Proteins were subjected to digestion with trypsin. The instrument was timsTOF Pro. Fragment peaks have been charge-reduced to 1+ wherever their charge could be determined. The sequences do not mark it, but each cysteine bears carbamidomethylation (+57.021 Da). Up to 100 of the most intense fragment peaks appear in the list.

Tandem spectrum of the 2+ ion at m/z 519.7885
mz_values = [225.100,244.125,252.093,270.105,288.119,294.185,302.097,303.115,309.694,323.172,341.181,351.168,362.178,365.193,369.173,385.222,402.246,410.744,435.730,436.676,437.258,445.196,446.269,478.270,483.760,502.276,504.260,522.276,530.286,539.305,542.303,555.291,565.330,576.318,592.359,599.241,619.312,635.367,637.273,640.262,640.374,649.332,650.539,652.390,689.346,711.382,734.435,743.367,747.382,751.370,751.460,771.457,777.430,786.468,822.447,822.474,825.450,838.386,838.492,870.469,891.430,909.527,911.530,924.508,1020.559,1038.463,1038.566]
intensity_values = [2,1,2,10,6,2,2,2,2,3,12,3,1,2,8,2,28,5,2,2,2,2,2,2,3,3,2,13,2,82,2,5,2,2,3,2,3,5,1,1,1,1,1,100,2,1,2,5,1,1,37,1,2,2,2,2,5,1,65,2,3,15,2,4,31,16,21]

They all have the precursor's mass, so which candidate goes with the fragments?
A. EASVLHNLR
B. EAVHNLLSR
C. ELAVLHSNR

A, EASVLHNLR. Matching b and y ions: 8 for A, 3 for B and 1 for C.

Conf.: confident
Fragment annotation: b3 288.119, internal LHN 365.193, b4-H2O 369.173, y3-NH3 385.222, y3 402.246, y7-H2O++ 410.744, y4-NH3 522.276, y4 539.305, y5-NH3 635.367, y5 652.390, y6-NH3 734.435, b7 751.370, y6 751.460, y7 838.492, y8 909.527, precursor 1038.566